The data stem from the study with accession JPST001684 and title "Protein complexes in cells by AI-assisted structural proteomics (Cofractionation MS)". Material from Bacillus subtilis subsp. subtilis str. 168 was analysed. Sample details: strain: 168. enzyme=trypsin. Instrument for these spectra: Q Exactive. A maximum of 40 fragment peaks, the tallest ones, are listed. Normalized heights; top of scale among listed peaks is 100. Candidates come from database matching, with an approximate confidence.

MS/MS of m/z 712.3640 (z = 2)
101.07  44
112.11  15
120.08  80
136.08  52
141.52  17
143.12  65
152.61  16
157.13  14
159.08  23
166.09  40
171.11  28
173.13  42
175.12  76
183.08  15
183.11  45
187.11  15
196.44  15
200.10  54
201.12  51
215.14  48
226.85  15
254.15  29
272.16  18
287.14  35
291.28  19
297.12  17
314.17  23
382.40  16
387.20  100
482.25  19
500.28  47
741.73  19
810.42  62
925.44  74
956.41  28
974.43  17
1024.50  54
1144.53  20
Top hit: LSAQVDFYIPDR
Match confidence: almost certain, 99%
Formula: C65H98N16O20; Monoisotopic mass: 1422.7143 Da; Precursor error: -0.6 ppm; Matched intensity: 61%; Backbone bonds with an ion: 7 of 11; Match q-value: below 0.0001; Protein match: Single-stranded-DNA-specific exonuclease RecJ (recJ, O32044); Position in protein: 107-118; Protein's organism: Bacillus subtilis; Order taken from the database: L1-S2, Q4-V5, F7-Y8, P10-D11
What each peak is: {"101.07": "immonium Q", "120.08": "immonium F", "136.08": "immonium Y", "159.08": "internal-SA", "173.13": "a2", "175.12": "y1", "183.11": "b2-H2O", "200.10": "internal-AQ", "201.12": "b2", "254.15": "b3-H2O", "272.16": "b3", "287.14": "internal-SAQ", "387.20": "y3", "500.28": "y4", "810.42": "y6", "925.44": "y7"}